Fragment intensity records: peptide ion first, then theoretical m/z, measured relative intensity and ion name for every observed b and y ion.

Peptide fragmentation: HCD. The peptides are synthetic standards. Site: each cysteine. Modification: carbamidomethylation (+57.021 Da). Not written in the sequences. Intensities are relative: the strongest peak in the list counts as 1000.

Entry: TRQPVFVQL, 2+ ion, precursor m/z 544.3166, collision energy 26
132.102 80 y1
258.156 30 b2
260.160 320 y2
291.672 50 b5++
359.229 60 y3
365.206 210 b6++
386.215 70 b3
414.740 270 b7++
478.769 110 b8++
506.297 30 y4
582.336 430 b5
702.419 30 y6
729.404 890 b6
828.473 1000 b7
956.531 180 b8

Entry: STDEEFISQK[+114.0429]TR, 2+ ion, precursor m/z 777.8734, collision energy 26
175.119 70 y1
189.087 50 b2
276.167 110 y2
304.114 80 b3
433.157 110 b4
497.277 20 y7++
518.305 160 y3
561.799 20 y8++
562.199 180 b5
626.320 40 y9++
646.363 190 y4
683.833 120 y10++
709.268 220 b6
733.395 1000 y5
822.352 140 b7
846.479 500 y6
909.384 30 b8
993.548 500 y7
1122.590 210 y8
1251.633 50 y9
1279.580 30 b10
1366.660 60 y10
1380.628 20 b11

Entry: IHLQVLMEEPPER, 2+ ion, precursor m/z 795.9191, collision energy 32
175.119 120 y1
251.150 1000 b2
364.234 380 b3
401.214 40 y3
492.293 160 b4
498.267 580 y4
591.361 170 b5
627.310 90 y5
704.445 60 b6
739.377 230 y12++
756.352 110 y6
835.486 20 b7
887.393 240 y7
964.528 30 b8
1000.477 350 y8
1093.571 50 b9
1099.545 290 y9
1227.604 420 y10
1340.688 560 y11

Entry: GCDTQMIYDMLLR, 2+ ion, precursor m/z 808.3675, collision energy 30
175.119 160 y1
218.059 260 b2
288.203 110 y2
333.086 180 b3
401.287 110 y3
434.134 190 b4
532.328 330 y4
562.193 40 b5
647.354 280 y5
693.233 90 b6
806.317 50 b7
810.418 970 y6
923.502 860 y7
1054.542 1000 y8
1182.601 360 y9
1283.649 180 y10
1398.676 250 y11

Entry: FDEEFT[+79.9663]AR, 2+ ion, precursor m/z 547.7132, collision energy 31
175.119 360 y1
246.156 420 y2
263.103 1000 b2
392.145 160 b3
427.170 40 y3
521.188 50 b4
574.238 170 y4
703.281 120 y5
832.324 240 y6
947.351 350 y7

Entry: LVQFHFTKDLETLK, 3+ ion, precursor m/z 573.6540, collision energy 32
147.113 290 y1
213.160 387 b2
260.197 194 y2
341.218 113 b3
361.245 194 y3
423.750 32 y7++
474.274 32 y8++
490.287 81 y4
547.808 97 y9++
558.795 32 b9++
603.371 210 y5
616.338 742 y10++
625.346 32 b5
689.872 597 y11++
718.398 258 y6
730.383 32 b12++
753.901 1000 y12++
772.414 48 b6
786.925 16 b13++
803.435 774 y13++
846.493 129 y7
873.462 16 b7
947.541 306 y8
1094.609 355 y9
1231.668 145 y10
1378.737 32 y11

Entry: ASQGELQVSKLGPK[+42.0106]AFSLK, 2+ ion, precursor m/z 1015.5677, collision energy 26
147.113 60 y1
260.197 60 y2
347.229 240 y3
473.199 170 b5
494.297 200 y4
565.334 210 y5
586.283 160 b6
714.342 240 b7
768.923 60 b15++
779.472 340 y14++
813.410 390 b8
832.493 390 y7
842.457 50 b16++
843.993 130 y15++
872.504 330 y16++
889.514 1000 y8
900.442 140 b9
936.533 220 y17++
980.049 170 y18++
1002.598 470 y9
1028.537 70 b10
1130.693 210 y10
1141.621 470 b11
1198.643 70 b12
1217.725 950 y11
1316.794 460 y12
1444.852 250 y13
1557.936 170 y14

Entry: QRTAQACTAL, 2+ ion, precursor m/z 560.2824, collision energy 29
132.102 290 y1
203.139 600 y2
285.167 90 b2
293.159 160 b5++
304.187 190 y3
328.677 440 b6++
408.693 260 b7++
457.252 160 b4
459.217 390 b8++
464.217 140 y4
494.735 150 b9++
535.254 50 y5
585.310 610 b5
656.347 1000 b6
663.313 20 y6
816.378 720 b7
917.426 700 b8
988.463 470 b9

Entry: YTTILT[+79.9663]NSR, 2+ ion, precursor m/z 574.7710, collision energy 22
175.119 30 y1
262.151 60 y2
265.118 590 b2
335.650 20 y5++
366.166 100 b3
376.194 80 y3
392.192 30 y6++
442.716 430 y7++
479.250 140 b4
493.239 140 y8++
557.208 110 y4
592.334 70 b5
670.292 560 y5
783.376 310 y6
884.424 1000 y7
985.471 90 y8

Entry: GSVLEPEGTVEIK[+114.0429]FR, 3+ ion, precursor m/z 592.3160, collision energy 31
145.061 30 b2
175.119 60 y1
244.129 100 b3
322.187 90 y2
339.208 20 y4++
357.213 50 b4
486.256 30 b5
532.298 20 y8++
564.325 210 y3
583.309 10 b6
596.820 20 y9++
645.346 1000 y10++
677.409 180 y4
709.867 60 y11++
766.409 20 y12++
806.452 300 y5
870.420 10 b9
905.520 160 y6
1006.568 50 y7
1063.589 190 y8
1192.632 50 y9
1289.685 50 y10

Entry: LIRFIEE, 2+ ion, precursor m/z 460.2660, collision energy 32
148.060 1000 y1
227.175 80 b2
265.676 40 b4++
277.103 70 y2
383.277 570 b3
530.345 870 b4
643.429 950 b5
693.357 830 y5
772.472 810 b6
806.441 390 y6

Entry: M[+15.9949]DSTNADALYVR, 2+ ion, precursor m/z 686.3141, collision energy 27
175.119 200 y1
263.070 1000 b2
274.187 220 y2
350.102 260 b3
437.251 480 y3
451.149 60 b4
550.335 260 y4
565.192 50 b5
621.372 440 y5
736.399 650 y6
751.256 40 b7
807.436 480 y7
822.293 30 b8
921.479 520 y8
935.378 30 b9
1022.527 430 y9
1098.441 20 b10
1109.559 410 y10
1224.585 110 y11

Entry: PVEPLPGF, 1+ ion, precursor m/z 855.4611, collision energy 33
197.128 190 b2
223.108 20 y2
320.160 1000 y3
326.171 480 b3
423.224 270 b4
433.245 50 y4
530.297 150 y5
536.308 210 b5
633.361 20 b6
659.340 20 y6

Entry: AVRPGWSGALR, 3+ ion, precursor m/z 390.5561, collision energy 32
164.111 10 b3++
171.113 80 b2
175.119 410 y1
180.124 20 y3++
252.150 30 y5++
288.203 210 y2
327.214 300 b3
334.187 20 b6++
359.240 250 y3
377.703 20 b7++
416.262 1000 y4
422.227 30 y8++
424.267 20 b4
481.288 470 b5
500.278 420 y9++
503.294 890 y5
549.812 230 y10++
667.367 190 b6
689.373 30 y6
746.394 60 y7
754.399 20 b7
811.421 30 b8
843.447 90 y8